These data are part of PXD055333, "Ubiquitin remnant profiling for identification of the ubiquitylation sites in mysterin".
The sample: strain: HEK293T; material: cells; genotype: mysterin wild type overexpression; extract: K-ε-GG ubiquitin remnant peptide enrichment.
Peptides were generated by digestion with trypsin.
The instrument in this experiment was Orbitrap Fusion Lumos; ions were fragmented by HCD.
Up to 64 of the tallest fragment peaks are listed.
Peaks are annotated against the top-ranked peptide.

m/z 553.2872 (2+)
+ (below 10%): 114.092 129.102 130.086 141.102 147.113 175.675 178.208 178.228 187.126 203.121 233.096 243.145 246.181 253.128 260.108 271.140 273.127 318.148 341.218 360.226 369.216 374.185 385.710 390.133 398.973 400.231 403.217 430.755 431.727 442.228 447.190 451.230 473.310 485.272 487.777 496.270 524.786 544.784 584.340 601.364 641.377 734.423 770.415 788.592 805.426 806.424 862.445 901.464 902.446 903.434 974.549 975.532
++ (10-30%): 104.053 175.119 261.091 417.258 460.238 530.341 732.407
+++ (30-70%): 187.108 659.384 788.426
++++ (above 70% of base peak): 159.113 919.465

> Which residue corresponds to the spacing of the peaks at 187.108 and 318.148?
The distance between the peaks is 131.040, which fits the residue mass of methionine (M), 131.040.

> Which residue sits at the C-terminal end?
Residue: arginine (R).

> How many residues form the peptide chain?
The peptide is 8 residues long.

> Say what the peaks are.
* 175.119 = y1 +R
* 417.258 = y2 +K(gg)
* 530.341 = y3 +L
* 659.384 = y4 +E
* 788.426 = y5 +E
* 919.465 = y6 +M
* 460.238 = y6(2+)
* 187.108 = b2 +SV
* 318.148 = b3 +M
* 447.190 = b4 +E
* 400.231 = y2-NH3
* 641.377 = y4-H2O
* 770.415 = y5-H2O
* 385.710 = y5-H2O(2+)
* 901.464 = y6-H2O
* 902.446 = y6-NH3
* 451.230 = y6-H2O(2+)
* 159.113 = a2
* 233.096 = ME-CO internal
* 261.091 = ME internal
* 390.133 = MEE internal
* 485.272 = ELK(gg) internal
* 104.053 = imm M

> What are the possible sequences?
SVMEELK(gg)R - secure, 99%

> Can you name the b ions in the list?
b2, b3 and b4.